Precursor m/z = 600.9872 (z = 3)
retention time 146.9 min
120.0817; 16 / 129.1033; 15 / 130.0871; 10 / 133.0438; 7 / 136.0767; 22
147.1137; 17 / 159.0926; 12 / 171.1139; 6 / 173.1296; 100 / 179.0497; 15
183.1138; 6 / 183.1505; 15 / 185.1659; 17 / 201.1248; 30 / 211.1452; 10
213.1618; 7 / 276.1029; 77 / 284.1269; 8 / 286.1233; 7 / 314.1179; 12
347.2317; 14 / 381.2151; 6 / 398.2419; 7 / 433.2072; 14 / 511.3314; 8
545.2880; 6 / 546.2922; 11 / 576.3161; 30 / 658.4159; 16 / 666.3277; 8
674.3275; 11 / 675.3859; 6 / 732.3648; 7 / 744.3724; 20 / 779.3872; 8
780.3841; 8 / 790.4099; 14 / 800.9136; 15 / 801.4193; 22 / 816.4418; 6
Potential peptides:
1. SIIGVNC[Carbamidomethyl]HFDPTISLK (strong)
Calculated mass: 1799.9240 Da | Precursor mass error: +8.7 ppm | Neutral mass: 1799.940 Da | Order not shown by the fragments: S1-I2, I3-V5, N6-C7, H8-D10, P11-I13, S14-L15
Ions assigned: {"120.0817": "imm F", "129.1033": "y1-H2O", "130.0871": "y1-NH3", "133.0438": "imm C(cam)", "147.1137": "y1", "173.1296": "a2", "183.1138": "b2-H2O", "201.1248": "b2", "347.2317": "y3", "658.4159": "y6", "666.3277": "y11^2", "744.3724": "b7", "800.9136": "y14^2", "801.4193": "y14^2 13C"}

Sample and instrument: The sample material stems from Homo sapiens. The data were collected using HCD fragmentation.